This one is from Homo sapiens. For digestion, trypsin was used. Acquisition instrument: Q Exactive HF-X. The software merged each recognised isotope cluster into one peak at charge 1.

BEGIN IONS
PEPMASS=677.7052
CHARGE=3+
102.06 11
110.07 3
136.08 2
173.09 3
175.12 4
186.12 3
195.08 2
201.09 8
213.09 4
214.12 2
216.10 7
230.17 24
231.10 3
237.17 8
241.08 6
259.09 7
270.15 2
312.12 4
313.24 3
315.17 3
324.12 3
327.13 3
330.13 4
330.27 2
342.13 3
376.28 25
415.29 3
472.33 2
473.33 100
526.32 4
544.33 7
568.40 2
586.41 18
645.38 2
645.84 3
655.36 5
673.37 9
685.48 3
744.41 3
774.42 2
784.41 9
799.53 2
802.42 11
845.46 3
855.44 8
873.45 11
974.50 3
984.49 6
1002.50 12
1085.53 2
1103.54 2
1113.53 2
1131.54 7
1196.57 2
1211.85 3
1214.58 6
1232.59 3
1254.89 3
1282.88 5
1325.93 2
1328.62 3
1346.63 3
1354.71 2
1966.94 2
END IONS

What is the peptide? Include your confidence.
EGK[TMT6plex]EEAEETNVLPK[TMT6plex]
Certainty: very strong, 99%
Lower-ranked matches: nothing close

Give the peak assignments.
473.33 [y(2)], 376.28 [y(1)], 230.17 [intact tag], 586.41 [y(3)], 1002.50 [b(7)], 873.45 [b(6)], 802.42 [b(5)], 102.06 [a(1)], 784.41 [b(5)-H2O], 673.37 [b(4)], 201.09 [int. EA], 855.44 [b(6)-H2O], 237.17 [y(2)²⁺], 259.09 [int. EE], 544.33 [b(3)], 216.10 [int. TN], 1131.54 [b(8)], 241.08 [int. EE-H2O], 984.49 [b(7)-H2O], 1214.58 [b(9)-H2O], 655.36 [b(4)-H2O], 213.09 [int. ET-H2O], 312.12 [int. EEA-H2O], 330.13 [int. EEA], 526.32 [b(3)-H2O], 685.48 [y(4)], 415.29 [int. GK[TMT6plex]], 231.10 [int. ET], 1232.59 [b(9)], 845.46 [a(6)], 974.50 [a(7)], 186.12 [int. NV-CO], 315.17 [int. TNV], 173.09 [int. EA-CO], 1346.63 [b(10)], 1328.62 [b(10)-H2O], 214.12 [int. NV], 799.53 [y(5)], 774.42 [a(5)], 1103.54 [a(8)], 1113.53 [b(8)-H2O], 645.38 [a(4)], 568.40 [y(3)-H2O]

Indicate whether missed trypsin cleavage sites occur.
1 missed, following K3.

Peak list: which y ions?
y1, y2, y3, y4 and y5.

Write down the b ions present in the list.
b3, b4, b5, b6, b7, b8, b9 and b10.

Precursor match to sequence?
The expected m/z is 677.7052, making the error 0.0 ppm.